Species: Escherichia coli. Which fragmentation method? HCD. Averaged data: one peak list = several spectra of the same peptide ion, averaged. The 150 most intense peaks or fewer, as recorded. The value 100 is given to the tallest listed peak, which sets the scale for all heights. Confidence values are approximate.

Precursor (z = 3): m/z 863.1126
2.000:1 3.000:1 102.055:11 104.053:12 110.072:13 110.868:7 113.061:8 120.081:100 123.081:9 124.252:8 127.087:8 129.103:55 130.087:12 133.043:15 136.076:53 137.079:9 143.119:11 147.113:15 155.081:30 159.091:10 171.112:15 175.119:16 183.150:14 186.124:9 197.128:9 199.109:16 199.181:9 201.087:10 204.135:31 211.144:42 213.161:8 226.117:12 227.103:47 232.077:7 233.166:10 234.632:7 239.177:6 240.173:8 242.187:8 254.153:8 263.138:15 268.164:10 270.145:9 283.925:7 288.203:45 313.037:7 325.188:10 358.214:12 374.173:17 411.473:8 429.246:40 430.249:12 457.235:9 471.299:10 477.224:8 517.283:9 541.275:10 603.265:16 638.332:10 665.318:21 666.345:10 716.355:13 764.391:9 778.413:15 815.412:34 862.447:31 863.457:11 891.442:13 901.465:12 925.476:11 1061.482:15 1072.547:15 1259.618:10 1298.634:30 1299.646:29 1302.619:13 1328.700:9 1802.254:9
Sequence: IPGGMM(+15.99)LVPLFLGALC(+57.02)HTFSPGAGK (prob. 65%); alternatively IPGGM(+15.99)MLVPLFLGALC(+57.02)HTFSPGAGK (prob. 30%)
Positional isomers that this scan does not fully resolve.
Organism: Escherichia coli
Interpreted peaks (first sequence): [(104.053, "imm(M)"), (110.072, "imm(H)"), (120.081, "imm(F)"), (129.103, "y(1)-H2O"), (130.087, "y(1)-NH3"), (133.043, "imm(C(cam))"), (147.113, "y(1)"), (183.150, "a(2)"), (186.124, "y(2)-H2O"), (204.135, "y(2)"), (211.144, "b(2)"), (226.117, "int(PGA)"), (240.173, "a(3)"), (268.164, "b(3)"), (325.188, "b(4)"), (358.214, "int(PLF)"), (429.246, "y(5)"), (430.249, "y(5) 13C"), (471.299, "int(PLFL)"), (603.265, "b(6)"), (716.355, "b(7)"), (764.391, "y(8)"), (815.412, "b(8)"), (901.465, "y(9)"), (1061.482, "y(10)"), (1302.619, "y(13)")]